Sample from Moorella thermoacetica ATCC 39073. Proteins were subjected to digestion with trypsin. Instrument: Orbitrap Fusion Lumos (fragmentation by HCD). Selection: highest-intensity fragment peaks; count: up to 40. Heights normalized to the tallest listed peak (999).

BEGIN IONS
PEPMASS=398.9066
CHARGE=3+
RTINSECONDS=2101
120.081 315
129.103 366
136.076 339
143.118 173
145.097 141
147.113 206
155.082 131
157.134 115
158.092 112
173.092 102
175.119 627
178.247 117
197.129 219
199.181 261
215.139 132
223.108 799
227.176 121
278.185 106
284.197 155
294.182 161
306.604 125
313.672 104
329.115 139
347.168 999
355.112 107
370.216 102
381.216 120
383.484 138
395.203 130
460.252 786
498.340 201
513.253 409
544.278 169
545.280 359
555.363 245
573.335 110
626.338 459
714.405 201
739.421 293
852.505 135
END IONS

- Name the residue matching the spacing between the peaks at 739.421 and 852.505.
  The gap is 113.084, which matches leucine or isoleucine (L/I), residue mass 113.084.

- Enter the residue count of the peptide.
  12 residues.

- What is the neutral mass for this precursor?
  The value is 1193.698 Da, the product of (m/z − 1.00728) and 3.

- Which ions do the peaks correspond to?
  175.12,y1
513.25,y5
626.34,y6
313.67,y6^2
739.42,y7
370.22,y7^2
852.51,y8
173.09,b2
158.09,y1-NH3
155.08,b2-H2O
145.10,a2
284.20,internal GII

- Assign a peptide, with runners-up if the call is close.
  ATGIILLGHGSR
Confidence: good, 90%
Next best: none in contention

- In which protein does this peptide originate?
  Cobalamin (Vitamin B12) biosynthesis CbiX protein (Moth_1096, Q2RJH9), residues 2 to 13 (not unique: other genes encoding it, 1).

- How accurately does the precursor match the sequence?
  The theoretical value, m/z 398.9033, yields a relative error of +8.3 ppm.